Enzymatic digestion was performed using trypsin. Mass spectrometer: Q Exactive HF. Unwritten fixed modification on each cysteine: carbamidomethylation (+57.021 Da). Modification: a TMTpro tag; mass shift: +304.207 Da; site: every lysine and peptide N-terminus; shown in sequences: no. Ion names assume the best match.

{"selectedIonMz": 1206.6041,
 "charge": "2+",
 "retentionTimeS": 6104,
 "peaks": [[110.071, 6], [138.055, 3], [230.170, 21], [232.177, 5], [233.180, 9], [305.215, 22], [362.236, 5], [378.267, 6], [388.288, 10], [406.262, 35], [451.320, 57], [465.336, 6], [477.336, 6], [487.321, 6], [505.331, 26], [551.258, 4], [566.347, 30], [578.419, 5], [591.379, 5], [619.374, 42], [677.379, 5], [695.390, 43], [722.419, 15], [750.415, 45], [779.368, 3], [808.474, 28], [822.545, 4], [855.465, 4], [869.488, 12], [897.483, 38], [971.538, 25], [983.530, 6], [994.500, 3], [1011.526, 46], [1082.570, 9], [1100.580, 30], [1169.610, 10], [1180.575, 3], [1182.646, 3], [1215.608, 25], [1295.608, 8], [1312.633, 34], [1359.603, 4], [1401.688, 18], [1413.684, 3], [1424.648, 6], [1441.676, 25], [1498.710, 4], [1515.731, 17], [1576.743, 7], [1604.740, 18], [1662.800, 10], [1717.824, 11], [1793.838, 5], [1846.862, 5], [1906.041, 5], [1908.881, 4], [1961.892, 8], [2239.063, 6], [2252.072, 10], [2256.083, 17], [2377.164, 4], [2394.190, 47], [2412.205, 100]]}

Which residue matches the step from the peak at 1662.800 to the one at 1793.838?
The step is 131.038; methionine (M) has residue mass 131.040 and matches it.

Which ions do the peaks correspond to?
305.215  whole tag
378.267  a1
406.262  b1
451.320  y1
477.336  a2
487.321  b2-H2O
505.331  b2
566.347  y2
591.379  a3
619.374  b3
677.379  y3-H2O
695.390  y3
722.419  a4
750.415  b4
808.474  y4
869.488  a5
897.483  b5
971.538  y5
983.530  a6
994.500  b6-NH3
1011.526  b6
1082.570  y6-H2O
1100.580  y6
1180.575  b7-NH3
1215.608  y7
1295.608  b8-NH3
1312.633  b8
1401.688  y8
1413.684  a9
1424.648  b9-NH3
1441.676  b9
1498.710  y9-NH3
1515.731  y9
1576.743  a10
1604.740  b10
1662.800  y10
1717.824  b11
1793.838  y11
1846.862  b12
1961.892  b13
2412.205  parent

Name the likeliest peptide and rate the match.
TVNMFNWDEYIEDK
Posterior probability: 0.99
Close rivals: n/a

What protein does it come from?
Sodium channel protein type 2 subunit alpha (Scn2a, P04775), residues 310 to 323; the same sequence is also encoded elsewhere (other genes: 1).

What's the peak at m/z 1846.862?
The identity of the m/z 1846.862 peak is b12: the first 12 residues (TVNMFNWDEYIE), charge 1+.

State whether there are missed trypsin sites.
No missed sites.